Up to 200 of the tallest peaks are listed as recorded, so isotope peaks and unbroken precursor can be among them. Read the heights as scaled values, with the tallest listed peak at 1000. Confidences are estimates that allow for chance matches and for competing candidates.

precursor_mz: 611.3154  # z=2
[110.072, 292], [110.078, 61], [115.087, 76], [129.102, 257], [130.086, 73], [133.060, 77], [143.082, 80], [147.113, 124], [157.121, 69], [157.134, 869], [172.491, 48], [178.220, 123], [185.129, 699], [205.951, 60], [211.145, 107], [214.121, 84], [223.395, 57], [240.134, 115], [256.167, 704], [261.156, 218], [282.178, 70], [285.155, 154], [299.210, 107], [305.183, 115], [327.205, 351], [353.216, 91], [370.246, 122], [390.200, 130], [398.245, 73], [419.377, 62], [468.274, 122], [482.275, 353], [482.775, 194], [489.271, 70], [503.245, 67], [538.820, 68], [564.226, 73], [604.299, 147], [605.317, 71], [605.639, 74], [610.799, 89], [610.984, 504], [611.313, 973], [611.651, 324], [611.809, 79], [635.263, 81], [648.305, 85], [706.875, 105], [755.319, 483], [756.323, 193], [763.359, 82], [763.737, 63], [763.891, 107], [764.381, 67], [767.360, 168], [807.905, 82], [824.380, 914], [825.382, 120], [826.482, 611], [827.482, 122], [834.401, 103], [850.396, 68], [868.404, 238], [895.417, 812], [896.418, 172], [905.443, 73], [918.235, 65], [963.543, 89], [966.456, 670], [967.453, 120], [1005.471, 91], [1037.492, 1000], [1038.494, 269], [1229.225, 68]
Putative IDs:
* ALAAAGYDVEKN, highly likely, 90%
Mods: none | Precursor error: +10.2 ppm | Cleavages seen: 10 of 11 | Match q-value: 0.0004 | Observed mass: 1220.616 Da | Residues whose order the peaks leave open: A1-L2
Marked peaks: 1037.49 -> y10; 611.31 -> prec(2+); 824.38 -> y7; 157.13 -> a2; 895.42 -> y8; 256.17 -> b3; 185.13 -> b2; 966.46 -> y9; 327.21 -> b4; 1038.49 -> y10 isotope; 261.16 -> y2; 896.42 -> y8 isotope; 767.36 -> y6; 604.30 -> y5; 390.20 -> y3; 370.25 -> a5; 825.38 -> y7 isotope; 967.45 -> y9 isotope; 299.21 -> a4; 214.12 -> int. AAA; 143.08 -> int. AA; 611.81 -> prec(2+) isotope; 133.06 -> y1; 115.09 -> int. AA-CO; 398.25 -> b5; 489.27 -> y4

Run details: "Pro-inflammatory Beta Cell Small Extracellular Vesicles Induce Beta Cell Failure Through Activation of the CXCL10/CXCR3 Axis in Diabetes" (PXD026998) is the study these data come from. The analysed material came from Mus musculus. Recorded for this sample: strain: MIN6; material: small extracellular vesicles from beta cells; treatment: pro-inflammatory cytokines. Digestion protease: trypsin. Acquisition: HCD on Orbitrap Fusion Lumos.